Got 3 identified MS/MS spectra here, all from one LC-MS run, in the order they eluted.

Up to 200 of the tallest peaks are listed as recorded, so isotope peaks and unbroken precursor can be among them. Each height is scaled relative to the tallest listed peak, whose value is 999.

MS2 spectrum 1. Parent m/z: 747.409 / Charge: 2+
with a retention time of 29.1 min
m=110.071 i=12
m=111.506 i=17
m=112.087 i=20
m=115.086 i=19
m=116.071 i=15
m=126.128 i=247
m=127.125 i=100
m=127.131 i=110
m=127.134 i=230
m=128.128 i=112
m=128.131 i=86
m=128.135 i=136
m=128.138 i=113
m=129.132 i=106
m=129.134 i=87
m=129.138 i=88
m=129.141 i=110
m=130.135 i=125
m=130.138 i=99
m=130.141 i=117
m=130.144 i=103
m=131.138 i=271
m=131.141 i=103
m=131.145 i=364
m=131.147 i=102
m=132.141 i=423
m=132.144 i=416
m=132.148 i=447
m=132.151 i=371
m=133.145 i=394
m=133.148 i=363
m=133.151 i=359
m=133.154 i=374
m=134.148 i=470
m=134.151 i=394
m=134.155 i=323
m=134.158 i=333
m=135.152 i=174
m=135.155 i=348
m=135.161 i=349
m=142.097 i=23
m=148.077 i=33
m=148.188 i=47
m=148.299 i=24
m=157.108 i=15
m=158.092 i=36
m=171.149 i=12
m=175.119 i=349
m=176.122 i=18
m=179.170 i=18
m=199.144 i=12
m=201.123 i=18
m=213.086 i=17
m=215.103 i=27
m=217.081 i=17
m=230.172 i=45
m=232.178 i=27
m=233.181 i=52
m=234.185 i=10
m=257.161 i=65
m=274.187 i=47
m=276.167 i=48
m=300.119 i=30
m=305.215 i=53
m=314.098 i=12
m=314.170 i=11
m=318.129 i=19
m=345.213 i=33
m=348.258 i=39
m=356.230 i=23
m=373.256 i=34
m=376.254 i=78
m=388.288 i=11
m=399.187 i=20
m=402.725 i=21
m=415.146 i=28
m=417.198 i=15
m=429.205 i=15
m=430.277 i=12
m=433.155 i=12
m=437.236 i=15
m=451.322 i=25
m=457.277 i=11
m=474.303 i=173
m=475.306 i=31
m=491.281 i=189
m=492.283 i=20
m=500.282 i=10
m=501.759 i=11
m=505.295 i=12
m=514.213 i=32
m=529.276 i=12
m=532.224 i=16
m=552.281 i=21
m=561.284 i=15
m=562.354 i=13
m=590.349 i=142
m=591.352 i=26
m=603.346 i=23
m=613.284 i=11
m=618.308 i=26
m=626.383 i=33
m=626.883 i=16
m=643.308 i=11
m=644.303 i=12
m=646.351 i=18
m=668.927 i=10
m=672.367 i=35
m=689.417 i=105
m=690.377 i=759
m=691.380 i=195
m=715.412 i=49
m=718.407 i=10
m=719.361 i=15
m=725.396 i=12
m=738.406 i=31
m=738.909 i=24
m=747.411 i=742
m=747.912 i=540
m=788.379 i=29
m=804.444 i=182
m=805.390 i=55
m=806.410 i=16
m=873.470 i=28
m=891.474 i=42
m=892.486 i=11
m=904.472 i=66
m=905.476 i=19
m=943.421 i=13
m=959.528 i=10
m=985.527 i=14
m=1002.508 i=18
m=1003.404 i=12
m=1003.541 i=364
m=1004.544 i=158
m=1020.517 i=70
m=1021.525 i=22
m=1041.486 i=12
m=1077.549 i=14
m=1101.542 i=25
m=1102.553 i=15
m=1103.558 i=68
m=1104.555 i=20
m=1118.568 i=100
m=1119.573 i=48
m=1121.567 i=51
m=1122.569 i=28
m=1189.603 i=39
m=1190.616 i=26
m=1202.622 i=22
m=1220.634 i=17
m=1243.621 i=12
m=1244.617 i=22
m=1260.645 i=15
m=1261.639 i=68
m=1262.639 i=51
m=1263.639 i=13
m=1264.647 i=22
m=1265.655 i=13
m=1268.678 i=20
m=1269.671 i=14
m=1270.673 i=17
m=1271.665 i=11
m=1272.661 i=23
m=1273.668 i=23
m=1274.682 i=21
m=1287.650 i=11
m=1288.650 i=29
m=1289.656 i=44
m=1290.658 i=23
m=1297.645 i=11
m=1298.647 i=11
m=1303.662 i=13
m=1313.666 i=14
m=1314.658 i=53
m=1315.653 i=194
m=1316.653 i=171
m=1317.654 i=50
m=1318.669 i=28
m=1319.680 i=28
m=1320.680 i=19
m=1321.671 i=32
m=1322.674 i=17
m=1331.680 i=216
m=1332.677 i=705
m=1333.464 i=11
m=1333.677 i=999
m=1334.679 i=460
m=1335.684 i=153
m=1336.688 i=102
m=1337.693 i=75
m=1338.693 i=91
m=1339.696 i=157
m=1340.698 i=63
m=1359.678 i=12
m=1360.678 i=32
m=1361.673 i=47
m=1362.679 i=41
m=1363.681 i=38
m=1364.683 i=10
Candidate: [TMTpro]-ADVVDSETVVR (prob. 99%)
Stretches of unproven order: none
Explained peaks:
mz,ion
690.38,y_6
747.41,prec(2+)
747.91,prec(2+) M+1
134.15,tag reporter
132.15,tag reporter
132.14,tag reporter
132.14,tag reporter
133.15,tag reporter
134.15,tag reporter
133.15,tag reporter
132.15,tag reporter
1003.54,y_9
131.15,tag reporter
133.15,tag reporter
133.15,tag reporter
135.16,tag reporter
175.12,y_1
135.16,tag reporter
134.16,tag reporter
134.16,tag reporter
131.14,tag reporter
126.13,tag reporter
127.13,tag reporter
691.38,y_6 M+1
491.28,b_2
804.44,b_5
135.15,tag reporter
474.30,y_4
1004.54,y_9 M+1
590.35,b_3
128.14,tag reporter
130.14,tag reporter
130.14,tag reporter
128.14,tag reporter
128.13,tag reporter
129.14,tag reporter
127.13,tag reporter
129.13,tag reporter
689.42,b_4
131.14,tag reporter
130.14,tag reporter
131.15,tag reporter
1118.57,y_10
127.13,tag reporter
130.14,tag reporter
129.14,tag reporter
129.13,tag reporter
128.13,tag reporter
376.25,b_1
1020.52,b_7
1103.56,b_8-18
904.47,y_8
257.16,y_2-17
305.22,tag ion
1121.57,b_8
1119.57,y_10 M+1
274.19,y_2
891.47,b_6
348.26,a_1
158.09,y_1-17
672.37,y_6-18
373.26,y_3
738.41,prec-18(2+)
475.31,y_4 M+1
300.12,int(SET-18)
788.38,y_7-17
1122.57,b_8 M+1
873.47,b_6-18
215.10,int(DV)
591.35,b_3 M+1
1101.54,y_10-17
738.91,prec-18(2+) M+1
603.35,y_5
356.23,y_3-17
1021.53,b_7 M+1
1202.62,b_9-18
112.09,imm R-17
1104.56,b_8-18 M+1
492.28,b_2 M+1
318.13,int(SET)
905.48,y_8 M+1
1002.51,b_7-18
201.12,int(TV)
176.12,y_1 M+1
217.08,int(SE)
1220.63,b_9
417.20,int(SETV)
1102.55,y_10-17 M+1
157.11,y_1-18
985.53,y_9-18
562.35,a_3
199.14,int(VV)
433.16,int(DSET)
171.15,int(VV-28)
457.28,y_4-17
314.17,int(DVV)

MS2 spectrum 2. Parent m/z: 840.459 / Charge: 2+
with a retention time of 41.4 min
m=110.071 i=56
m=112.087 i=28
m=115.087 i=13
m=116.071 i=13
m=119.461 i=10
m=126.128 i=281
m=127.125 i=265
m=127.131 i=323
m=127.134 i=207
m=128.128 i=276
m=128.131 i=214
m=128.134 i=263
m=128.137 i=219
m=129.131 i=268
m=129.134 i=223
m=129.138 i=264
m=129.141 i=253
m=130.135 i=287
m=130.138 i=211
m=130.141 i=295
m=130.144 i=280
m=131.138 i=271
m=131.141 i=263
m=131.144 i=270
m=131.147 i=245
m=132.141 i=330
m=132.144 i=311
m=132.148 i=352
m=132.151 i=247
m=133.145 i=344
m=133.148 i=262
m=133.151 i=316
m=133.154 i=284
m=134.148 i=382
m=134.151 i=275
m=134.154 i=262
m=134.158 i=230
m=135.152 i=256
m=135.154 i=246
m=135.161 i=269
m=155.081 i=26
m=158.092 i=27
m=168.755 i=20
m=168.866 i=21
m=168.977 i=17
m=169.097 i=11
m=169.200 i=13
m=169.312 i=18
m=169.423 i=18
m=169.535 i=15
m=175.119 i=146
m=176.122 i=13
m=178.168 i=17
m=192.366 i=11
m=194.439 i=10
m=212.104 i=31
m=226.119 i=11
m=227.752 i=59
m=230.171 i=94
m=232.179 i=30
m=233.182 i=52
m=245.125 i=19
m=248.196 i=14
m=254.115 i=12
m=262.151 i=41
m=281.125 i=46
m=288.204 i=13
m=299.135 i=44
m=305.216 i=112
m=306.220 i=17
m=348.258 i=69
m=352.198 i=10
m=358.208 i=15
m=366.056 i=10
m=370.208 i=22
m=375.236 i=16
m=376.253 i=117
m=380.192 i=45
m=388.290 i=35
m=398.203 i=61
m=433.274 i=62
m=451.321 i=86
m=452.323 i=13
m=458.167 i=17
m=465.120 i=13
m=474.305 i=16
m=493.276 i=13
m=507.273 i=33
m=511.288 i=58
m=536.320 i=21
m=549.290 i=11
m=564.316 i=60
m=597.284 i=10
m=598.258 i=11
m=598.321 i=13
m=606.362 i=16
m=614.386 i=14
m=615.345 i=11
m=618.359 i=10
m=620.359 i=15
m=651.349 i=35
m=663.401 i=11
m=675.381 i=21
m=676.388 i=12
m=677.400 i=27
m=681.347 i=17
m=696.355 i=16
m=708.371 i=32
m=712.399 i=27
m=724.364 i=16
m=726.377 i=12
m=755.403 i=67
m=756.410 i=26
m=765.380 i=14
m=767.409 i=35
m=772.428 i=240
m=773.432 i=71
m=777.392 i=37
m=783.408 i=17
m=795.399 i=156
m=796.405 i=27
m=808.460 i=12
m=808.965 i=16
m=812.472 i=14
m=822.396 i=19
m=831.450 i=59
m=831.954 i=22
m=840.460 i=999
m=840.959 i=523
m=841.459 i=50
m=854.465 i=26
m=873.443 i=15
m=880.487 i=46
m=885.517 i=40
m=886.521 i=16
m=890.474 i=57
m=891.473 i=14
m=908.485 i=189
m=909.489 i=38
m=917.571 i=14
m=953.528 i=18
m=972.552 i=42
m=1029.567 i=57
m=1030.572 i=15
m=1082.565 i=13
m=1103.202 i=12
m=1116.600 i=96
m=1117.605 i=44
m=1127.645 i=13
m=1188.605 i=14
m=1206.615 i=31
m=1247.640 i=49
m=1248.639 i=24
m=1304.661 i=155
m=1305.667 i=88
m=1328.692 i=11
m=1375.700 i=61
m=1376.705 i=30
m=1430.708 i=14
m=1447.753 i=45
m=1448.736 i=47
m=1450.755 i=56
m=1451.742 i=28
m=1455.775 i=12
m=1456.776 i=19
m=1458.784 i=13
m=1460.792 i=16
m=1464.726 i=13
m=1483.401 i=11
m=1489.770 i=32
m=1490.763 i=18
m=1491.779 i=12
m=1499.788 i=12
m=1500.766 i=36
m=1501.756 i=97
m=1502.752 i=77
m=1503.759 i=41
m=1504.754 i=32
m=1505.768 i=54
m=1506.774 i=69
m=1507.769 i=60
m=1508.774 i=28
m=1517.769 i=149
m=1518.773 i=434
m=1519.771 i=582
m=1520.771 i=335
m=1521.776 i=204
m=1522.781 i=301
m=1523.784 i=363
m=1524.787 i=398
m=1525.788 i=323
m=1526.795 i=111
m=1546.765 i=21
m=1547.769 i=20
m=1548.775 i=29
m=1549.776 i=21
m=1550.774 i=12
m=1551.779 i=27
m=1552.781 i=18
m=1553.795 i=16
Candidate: [TMTpro]-AGMSGSLPGGSVISR (prob. 99%)
Stretches of unproven order: G10-S11
Explained peaks:
mz,ion
840.46,prec(2+)
840.96,prec(2+) M+1
134.15,tag reporter
132.15,tag reporter
133.15,tag reporter
132.14,tag reporter
127.13,tag reporter
133.15,tag reporter
132.14,tag reporter
130.14,tag reporter
130.14,tag reporter
133.15,tag reporter
126.13,tag reporter
130.14,tag reporter
128.13,tag reporter
134.15,tag reporter
131.14,tag reporter
131.14,tag reporter
135.16,tag reporter
129.13,tag reporter
127.13,tag reporter
129.14,tag reporter
128.13,tag reporter
131.14,tag reporter
134.15,tag reporter
133.15,tag reporter
135.15,tag reporter
129.14,tag reporter
132.15,tag reporter
135.15,tag reporter
131.15,tag reporter
772.43,y_8
134.16,tag reporter
129.13,tag reporter
128.14,tag reporter
128.13,tag reporter
130.14,tag reporter
127.13,tag reporter
908.49,b_7
795.40,b_6
1304.66,y_14
175.12,y_1
376.25,b_1
305.22,tag ion
1116.60,y_12
1305.67,y_14 M+1
773.43,y_8 M+1
348.26,a_1
755.40,y_8-17
433.27,b_2
398.20,int(PGGSV)
564.32,b_3
831.45,prec-18(2+)
511.29,int(PGGSVI)
890.47,b_7-18
1029.57,y_11
841.46,prec(2+) M+2
1247.64,y_13
880.49,a_7
299.14,int(PGGS)
1117.61,y_12 M+1
972.55,y_10
262.15,y_2
885.52,y_9
909.49,b_7 M+1
777.39,b_6-18
767.41,a_6
651.35,b_4
708.37,b_5
212.10,int(PGG)
1206.62,b_11
112.09,imm R-17
796.41,b_6 M+1
158.09,y_1-17
756.41,y_8-17 M+1
1248.64,y_13 M+1
831.95,prec-18(2+) M+1
675.38,y_7
536.32,a_3
245.13,y_2-17
306.22,tag ion M+1
375.24,y_3
886.52,y_9 M+1
474.31,y_4
358.21,y_3-17
1030.57,y_11 M+1
1188.61,b_11-18
891.47,b_7-18 M+1
176.12,y_1 M+1
676.39,y_7 M+1
618.36,y_6

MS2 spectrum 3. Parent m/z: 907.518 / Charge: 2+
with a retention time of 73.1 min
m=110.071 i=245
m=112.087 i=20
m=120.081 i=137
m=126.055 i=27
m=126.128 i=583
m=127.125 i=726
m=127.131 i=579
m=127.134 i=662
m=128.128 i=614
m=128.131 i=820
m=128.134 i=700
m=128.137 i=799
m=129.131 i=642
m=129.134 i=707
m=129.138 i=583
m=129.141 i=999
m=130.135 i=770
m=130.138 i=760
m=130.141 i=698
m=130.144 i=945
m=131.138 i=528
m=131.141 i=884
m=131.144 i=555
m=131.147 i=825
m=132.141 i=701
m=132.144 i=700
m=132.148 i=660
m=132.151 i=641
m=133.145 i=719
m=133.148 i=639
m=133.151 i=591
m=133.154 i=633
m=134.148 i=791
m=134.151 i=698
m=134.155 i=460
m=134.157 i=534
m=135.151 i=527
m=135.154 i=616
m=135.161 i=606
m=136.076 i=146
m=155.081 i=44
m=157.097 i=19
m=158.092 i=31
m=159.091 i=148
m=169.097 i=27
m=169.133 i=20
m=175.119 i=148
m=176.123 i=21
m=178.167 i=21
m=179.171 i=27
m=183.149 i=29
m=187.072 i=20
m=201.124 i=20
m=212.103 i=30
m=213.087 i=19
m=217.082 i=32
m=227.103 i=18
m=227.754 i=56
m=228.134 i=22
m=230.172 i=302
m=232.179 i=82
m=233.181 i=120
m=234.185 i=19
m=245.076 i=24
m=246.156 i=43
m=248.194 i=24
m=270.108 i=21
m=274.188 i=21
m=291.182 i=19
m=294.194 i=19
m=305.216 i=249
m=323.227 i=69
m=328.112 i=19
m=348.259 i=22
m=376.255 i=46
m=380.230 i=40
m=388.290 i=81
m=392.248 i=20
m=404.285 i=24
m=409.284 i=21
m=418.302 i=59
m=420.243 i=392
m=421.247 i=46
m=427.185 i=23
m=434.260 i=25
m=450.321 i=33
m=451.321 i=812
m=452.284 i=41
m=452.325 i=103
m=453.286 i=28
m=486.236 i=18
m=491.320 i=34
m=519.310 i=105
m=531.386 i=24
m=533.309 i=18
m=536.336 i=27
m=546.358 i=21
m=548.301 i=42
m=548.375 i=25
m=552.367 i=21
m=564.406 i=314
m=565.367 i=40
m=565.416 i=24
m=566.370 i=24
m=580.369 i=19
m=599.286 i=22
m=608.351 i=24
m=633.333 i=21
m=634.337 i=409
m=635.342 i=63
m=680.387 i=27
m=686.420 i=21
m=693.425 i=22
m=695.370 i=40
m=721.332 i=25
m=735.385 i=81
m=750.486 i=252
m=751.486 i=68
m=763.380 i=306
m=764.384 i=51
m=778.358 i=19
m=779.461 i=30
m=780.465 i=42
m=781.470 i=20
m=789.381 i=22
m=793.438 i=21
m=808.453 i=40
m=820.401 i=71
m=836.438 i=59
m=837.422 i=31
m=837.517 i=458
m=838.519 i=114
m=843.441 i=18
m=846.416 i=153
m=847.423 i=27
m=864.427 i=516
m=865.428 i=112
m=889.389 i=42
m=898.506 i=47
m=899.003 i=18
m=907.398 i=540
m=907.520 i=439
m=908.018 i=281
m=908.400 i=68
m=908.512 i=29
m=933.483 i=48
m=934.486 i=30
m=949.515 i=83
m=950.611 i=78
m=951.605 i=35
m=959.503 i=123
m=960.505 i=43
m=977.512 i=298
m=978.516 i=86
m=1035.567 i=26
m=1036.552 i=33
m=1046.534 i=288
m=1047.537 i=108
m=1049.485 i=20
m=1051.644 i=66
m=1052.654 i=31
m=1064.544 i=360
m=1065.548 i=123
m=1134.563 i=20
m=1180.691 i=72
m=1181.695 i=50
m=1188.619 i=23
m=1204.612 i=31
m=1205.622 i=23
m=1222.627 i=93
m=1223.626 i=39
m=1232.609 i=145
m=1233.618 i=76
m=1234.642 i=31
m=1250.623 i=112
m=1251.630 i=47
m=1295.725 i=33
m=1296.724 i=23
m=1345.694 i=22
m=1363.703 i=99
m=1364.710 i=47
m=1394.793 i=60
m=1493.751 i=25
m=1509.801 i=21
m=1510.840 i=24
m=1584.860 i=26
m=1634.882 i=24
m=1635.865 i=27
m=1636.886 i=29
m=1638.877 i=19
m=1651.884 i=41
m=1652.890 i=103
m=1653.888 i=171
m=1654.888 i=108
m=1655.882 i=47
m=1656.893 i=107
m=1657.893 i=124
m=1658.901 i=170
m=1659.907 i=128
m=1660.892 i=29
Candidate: [TMTpro]-DVDETISWIK[TMTpro] (prob. 99%)
Stretches of unproven order: none
Explained peaks:
mz,ion
129.14,tag reporter
130.14,tag reporter
131.14,tag reporter
131.15,tag reporter
128.13,tag reporter
451.32,y_1
128.14,tag reporter
134.15,tag reporter
130.14,tag reporter
130.14,tag reporter
127.13,tag reporter
133.15,tag reporter
129.13,tag reporter
132.14,tag reporter
128.13,tag reporter
132.14,tag reporter
134.15,tag reporter
130.14,tag reporter
127.13,tag reporter
132.15,tag reporter
129.13,tag reporter
132.15,tag reporter
133.15,tag reporter
133.15,tag reporter
135.15,tag reporter
128.13,tag reporter
135.16,tag reporter
133.15,tag reporter
126.13,tag reporter
129.14,tag reporter
127.13,tag reporter
131.14,tag reporter
134.16,tag reporter
131.14,tag reporter
135.15,tag reporter
864.43,b_5
134.16,tag reporter
837.52,y_4
907.52,prec(2+)
634.34,b_3
420.24,b_1
1064.54,b_7
564.41,y_2
763.38,b_4
977.51,b_6
1046.53,b_7-18
908.02,prec(2+) M+1
750.49,y_3
305.22,tag ion
846.42,b_5-18
159.09,imm W
1232.61,b_8-18
959.50,b_6-18
1065.55,b_7 M+1
838.52,y_4 M+1
865.43,b_5 M+1
1250.62,b_8
1047.54,b_7-18 M+1
519.31,b_2
452.33,y_1 M+1
1363.70,b_9
1222.63,a_8
978.52,b_6 M+1
949.52,a_6
735.39,a_4
1233.62,b_8-18 M+1
1180.69,y_7
751.49,y_3 M+1
1051.64,y_6
635.34,b_3 M+1
1394.79,y_9
836.44,a_5
764.38,b_4 M+1
1181.70,y_7 M+1
898.51,prec-18(2+)
1364.71,b_9 M+1
1251.63,b_8 M+1
421.25,b_1 M+1
960.51,b_6-18 M+1
1223.63,a_8 M+1
491.32,a_2
1036.55,a_7
1295.73,y_8
217.08,int(DE-28)
1052.65,y_6 M+1
908.51,prec(2+) M+2
847.42,b_5-18 M+1
245.08,int(DE)
1296.72,y_8 M+1
1345.69,b_9-18
392.25,a_1
201.12,int(IS)
899.00,prec-18(2+) M+1

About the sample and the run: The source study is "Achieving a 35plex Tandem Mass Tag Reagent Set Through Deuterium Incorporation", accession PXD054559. Sample source (organism): Homo sapiens. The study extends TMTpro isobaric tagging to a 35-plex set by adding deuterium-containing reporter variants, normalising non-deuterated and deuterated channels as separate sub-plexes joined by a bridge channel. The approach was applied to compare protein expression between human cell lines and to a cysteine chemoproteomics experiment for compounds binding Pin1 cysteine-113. Sample details: material: cells. The peptides result from digestion with trypsin. Fragmentation: HCD.